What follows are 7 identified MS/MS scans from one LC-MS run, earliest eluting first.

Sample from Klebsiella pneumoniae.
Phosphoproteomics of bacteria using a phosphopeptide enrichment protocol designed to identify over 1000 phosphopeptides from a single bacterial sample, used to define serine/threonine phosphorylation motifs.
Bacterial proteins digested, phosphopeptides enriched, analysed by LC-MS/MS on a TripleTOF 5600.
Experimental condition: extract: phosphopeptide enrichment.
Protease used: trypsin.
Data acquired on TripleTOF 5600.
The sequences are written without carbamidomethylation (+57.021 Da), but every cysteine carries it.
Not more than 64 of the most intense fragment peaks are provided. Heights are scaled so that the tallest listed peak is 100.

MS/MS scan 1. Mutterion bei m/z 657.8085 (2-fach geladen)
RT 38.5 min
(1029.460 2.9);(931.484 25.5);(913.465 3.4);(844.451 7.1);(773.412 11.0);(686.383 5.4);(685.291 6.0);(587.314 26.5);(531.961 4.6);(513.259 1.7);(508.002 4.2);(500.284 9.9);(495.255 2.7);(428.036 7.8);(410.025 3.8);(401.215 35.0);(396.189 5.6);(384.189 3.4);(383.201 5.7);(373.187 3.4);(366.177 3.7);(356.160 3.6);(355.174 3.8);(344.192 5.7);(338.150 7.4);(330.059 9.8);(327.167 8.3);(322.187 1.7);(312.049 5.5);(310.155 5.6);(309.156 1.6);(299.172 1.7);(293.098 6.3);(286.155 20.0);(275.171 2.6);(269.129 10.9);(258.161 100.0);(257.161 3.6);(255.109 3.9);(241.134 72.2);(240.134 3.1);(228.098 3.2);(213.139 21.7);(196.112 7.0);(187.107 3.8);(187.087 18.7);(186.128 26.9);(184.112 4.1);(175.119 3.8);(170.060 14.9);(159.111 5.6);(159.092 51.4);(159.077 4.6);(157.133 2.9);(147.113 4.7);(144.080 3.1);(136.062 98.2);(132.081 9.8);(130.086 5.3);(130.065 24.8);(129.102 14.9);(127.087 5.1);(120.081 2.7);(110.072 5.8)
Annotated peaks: 147.113 is y1 | 275.171 is y2 | 685.291 is y6 | 1029.460 is y10 | 286.155 is b2 | 373.187 is b3 | 129.102 is y1-H2O | 130.086 is y1-NH3 | 257.161 is y2-H2O | 344.192 is y3-H3PO4 | 401.215 is y4-H3PO4 | 500.284 is y5-H3PO4 | 587.314 is y6-H3PO4 | 686.383 is y7-H3PO4 | 773.412 is y8-H3PO4 | 844.451 is y9-H3PO4 | 931.484 is y10-H3PO4 | 355.174 is b3-H2O | 258.161 is a2 | 159.077 is internal-SA | 159.111 is internal-VS-CO | 187.107 is internal-VS | 159.092 is imm(W)
ID: WVSASVSVGS[Phospho]QK
Estimated probability: 0.99

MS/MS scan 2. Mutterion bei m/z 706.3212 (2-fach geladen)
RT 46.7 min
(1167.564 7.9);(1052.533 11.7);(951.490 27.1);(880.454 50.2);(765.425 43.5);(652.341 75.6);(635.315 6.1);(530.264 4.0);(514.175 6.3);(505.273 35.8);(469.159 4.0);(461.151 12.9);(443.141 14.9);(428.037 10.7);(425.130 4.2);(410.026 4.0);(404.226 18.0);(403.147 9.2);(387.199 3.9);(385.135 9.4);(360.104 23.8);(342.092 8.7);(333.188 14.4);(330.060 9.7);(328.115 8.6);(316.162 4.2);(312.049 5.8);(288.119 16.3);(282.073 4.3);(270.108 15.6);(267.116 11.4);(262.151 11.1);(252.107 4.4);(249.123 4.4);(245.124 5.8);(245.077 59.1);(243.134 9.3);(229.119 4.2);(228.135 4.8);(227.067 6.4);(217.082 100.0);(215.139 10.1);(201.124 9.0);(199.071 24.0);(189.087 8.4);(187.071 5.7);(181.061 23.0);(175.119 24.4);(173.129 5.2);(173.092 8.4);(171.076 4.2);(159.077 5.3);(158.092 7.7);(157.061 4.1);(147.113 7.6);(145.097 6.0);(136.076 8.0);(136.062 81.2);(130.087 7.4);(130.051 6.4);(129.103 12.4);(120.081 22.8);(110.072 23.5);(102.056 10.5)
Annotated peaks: 175.119 is y1 | 262.151 is y2 | 333.188 is y3 | 404.226 is y4 | 505.273 is y5 | 652.341 is y6 | 765.425 is y7 | 880.454 is y8 | 951.490 is y9 | 1052.533 is y10 | 1167.564 is y11 | 245.077 is b2 | 360.104 is b3 | 461.151 is b4 | 158.092 is y1-NH3 | 245.124 is y2-NH3 | 316.162 is y3-NH3 | 387.199 is y4-NH3 | 635.315 is y6-NH3 | 227.067 is b2-H2O | 342.092 is b3-H2O | 443.141 is b4-H2O | 514.175 is b5-H2O | 217.082 is a2 | 145.097 is internal-TA-CO | 159.077 is internal-AS | 173.092 is internal-TA | 187.071 is internal-AD | 201.124 is internal-DI-CO | 229.119 is internal-DI | 249.123 is internal-FT | 270.108 is internal-DTA-H2O | 288.119 is internal-DTA | 403.147 is internal-DTAD | 102.056 is imm(E) | 120.081 is imm(F)
ID: DEDTADIFTAASR
Estimated probability: 0.99

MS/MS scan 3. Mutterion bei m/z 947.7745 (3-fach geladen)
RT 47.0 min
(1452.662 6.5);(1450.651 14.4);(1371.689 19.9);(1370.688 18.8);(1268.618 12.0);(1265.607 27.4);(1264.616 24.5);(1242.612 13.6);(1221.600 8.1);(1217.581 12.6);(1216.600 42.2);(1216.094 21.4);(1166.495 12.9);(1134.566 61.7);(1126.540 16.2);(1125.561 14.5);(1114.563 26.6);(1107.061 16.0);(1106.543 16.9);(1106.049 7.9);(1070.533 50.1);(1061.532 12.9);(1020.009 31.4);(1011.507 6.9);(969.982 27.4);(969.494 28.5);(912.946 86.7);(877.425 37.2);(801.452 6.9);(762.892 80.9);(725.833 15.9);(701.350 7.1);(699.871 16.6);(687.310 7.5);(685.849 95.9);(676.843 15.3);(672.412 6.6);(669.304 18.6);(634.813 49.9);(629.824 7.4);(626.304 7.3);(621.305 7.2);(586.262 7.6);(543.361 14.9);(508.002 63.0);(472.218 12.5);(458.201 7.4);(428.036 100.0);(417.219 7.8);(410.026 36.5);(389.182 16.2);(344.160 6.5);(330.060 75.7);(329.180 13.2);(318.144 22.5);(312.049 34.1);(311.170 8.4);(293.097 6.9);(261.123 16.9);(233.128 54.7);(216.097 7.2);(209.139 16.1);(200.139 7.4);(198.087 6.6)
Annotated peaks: 543.361 is y5 | 672.412 is y6 | 801.452 is y7 | 1114.563 is y10 | 1242.612 is y11 | 699.871 is y12^2+ | 216.097 is b3 | 762.892 is y14-H3PO4^2+ | 877.425 is y17-H3PO4^2+ | 912.946 is y18-H3PO4^2+ | 969.494 is y19-H3PO4^2+ | 1020.009 is y20-H3PO4^2+ | 1070.533 is y21-H3PO4^2+ | 1106.049 is y22-H3PO4^2+ | 1134.566 is y23-H3PO4^2+ | 1216.094 is y24-H3PO4^2+ | 1264.616 is y25-H3PO4^2+ | 198.087 is b3-H2O | 458.201 is b5-H2O | 586.262 is b7-H2O | 687.310 is b8-H2O | 318.144 is internal-PYG | 389.182 is internal-PYGA | 1106.543 is y22-H3PO4^2+ isotope | 1216.600 is y24-H3PO4^2+ isotope
ID: GGTPYGATTIAGGDGS[Phospho]RQPSEEELAIAR
Estimated probability: 0.95

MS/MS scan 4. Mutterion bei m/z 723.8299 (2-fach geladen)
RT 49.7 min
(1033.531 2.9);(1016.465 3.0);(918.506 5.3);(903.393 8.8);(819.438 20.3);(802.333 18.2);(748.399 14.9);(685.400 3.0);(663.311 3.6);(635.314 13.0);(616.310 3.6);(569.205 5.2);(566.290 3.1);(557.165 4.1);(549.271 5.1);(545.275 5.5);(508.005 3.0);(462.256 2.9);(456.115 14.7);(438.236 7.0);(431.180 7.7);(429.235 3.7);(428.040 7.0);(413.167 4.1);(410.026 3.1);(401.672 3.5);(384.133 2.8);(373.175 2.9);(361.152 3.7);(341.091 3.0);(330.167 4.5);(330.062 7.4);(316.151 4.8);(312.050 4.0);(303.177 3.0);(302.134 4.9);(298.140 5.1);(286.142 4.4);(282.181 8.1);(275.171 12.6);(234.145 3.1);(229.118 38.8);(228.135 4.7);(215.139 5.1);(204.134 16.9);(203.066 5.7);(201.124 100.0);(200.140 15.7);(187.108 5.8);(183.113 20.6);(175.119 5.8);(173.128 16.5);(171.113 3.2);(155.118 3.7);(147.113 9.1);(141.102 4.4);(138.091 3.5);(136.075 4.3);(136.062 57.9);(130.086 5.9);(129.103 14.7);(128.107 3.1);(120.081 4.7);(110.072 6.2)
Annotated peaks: 147.113 is y1 | 204.134 is y2 | 275.171 is y3 | 438.236 is y4 | 566.290 is y5 | 229.118 is b2 | 316.151 is b3 | 431.180 is b4 | 129.103 is y1-H2O | 130.086 is y1-NH3 | 187.108 is y2-NH3 | 549.271 is y5-NH3 | 635.314 is y6-H3PO4 | 748.399 is y7-H3PO4 | 819.438 is y8-H3PO4 | 918.506 is y9-H3PO4 | 1033.531 is y10-H3PO4 | 298.140 is b3-H2O | 413.167 is b4-H2O | 201.124 is a2 | 171.113 is internal-VA | 203.066 is internal-SD | 302.134 is internal-SDV | 373.175 is internal-SDVA | 136.075 is imm(Y)
ID: DLSDVALS[Phospho]QYAGK
Estimated probability: 0.99

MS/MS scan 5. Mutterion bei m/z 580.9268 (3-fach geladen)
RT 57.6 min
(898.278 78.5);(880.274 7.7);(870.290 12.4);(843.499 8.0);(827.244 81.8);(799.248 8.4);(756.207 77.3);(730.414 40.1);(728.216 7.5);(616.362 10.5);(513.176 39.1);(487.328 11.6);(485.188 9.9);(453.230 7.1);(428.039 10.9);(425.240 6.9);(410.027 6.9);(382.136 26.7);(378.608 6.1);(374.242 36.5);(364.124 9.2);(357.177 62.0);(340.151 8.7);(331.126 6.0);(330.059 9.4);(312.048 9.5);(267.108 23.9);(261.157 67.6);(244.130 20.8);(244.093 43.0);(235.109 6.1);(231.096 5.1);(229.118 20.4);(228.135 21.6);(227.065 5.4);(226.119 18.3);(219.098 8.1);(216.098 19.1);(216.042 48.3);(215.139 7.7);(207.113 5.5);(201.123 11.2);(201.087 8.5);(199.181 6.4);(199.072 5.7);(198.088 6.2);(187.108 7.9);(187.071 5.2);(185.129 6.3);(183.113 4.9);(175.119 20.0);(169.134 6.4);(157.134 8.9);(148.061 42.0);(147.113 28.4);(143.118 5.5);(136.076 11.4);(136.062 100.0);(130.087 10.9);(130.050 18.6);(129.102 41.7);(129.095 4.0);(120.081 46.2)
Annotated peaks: 147.113 is y1 | 261.157 is y2 | 374.242 is y3 | 487.328 is y4 | 616.362 is y5 | 730.414 is y6 | 843.499 is y7 | 267.108 is b2 | 382.136 is b3 | 513.176 is b4 | 756.207 is b5 | 378.608 is b5^2+ | 827.244 is b6 | 898.278 is b7 | 129.102 is y1-H2O | 130.087 is y1-NH3 | 244.130 is y2-NH3 | 364.124 is b3-H2O | 880.274 is b7-H2O | 728.216 is a5 | 799.248 is a6 | 870.290 is a7 | 157.134 is internal-AI-CO | 185.129 is internal-AI | 216.098 is internal-NE-CO | 228.135 is internal-IN | 244.093 is internal-NE | 357.177 is internal-INE | 136.076 is imm(Y) | 216.042 is imm(Y(ph))
ID: HEDMY[Phospho]AAINELINK
Estimated probability: 0.99

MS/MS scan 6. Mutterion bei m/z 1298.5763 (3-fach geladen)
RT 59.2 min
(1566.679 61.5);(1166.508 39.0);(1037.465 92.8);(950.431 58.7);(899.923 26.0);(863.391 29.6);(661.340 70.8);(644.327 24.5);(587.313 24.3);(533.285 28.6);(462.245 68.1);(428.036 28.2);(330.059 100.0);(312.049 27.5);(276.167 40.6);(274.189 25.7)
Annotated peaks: 276.167 is y2 | 462.245 is y3 | 533.285 is y4 | 661.340 is y5 | 863.391 is y7 | 950.431 is y8 | 1037.465 is y9 | 1166.508 is y10 | 1566.679 is y14
ID: GETQINDMLTGYGQWEYNVQANNTESSSDQAWTR
Estimated probability: 0.90

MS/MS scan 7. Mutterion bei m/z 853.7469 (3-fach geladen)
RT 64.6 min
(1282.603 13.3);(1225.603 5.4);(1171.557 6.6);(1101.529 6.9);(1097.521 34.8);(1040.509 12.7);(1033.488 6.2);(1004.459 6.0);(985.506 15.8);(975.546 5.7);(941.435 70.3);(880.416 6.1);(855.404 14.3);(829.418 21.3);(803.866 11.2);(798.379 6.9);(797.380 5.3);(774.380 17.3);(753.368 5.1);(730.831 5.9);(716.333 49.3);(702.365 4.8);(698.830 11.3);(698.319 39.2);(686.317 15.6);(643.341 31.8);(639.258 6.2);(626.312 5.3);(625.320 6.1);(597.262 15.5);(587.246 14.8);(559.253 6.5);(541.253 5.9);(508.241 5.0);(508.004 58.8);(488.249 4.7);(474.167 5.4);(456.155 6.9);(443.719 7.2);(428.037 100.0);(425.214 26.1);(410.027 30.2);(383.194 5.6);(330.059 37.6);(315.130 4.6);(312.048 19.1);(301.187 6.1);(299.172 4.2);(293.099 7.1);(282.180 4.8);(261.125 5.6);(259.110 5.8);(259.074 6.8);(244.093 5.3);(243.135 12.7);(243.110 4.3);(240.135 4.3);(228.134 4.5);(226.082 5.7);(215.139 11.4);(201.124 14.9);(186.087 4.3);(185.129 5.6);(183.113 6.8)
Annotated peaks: 425.214 is y3 | 597.262 is y5 | 698.319 is y6 | 797.380 is y7 | 941.435 is y9 | 1040.509 is y10 | 1097.521 is y11 | 1282.603 is y13 | 1033.488 is b10 | 259.074 is b2-H2O | 474.167 is b5-H2O | 587.246 is b6-H2O | 686.317 is b7-H2O | 243.110 is internal-GQG
ID: EM[Oxidation]GTGLVVTELMGQGVSGVTGDYSR
Estimated probability: 0.90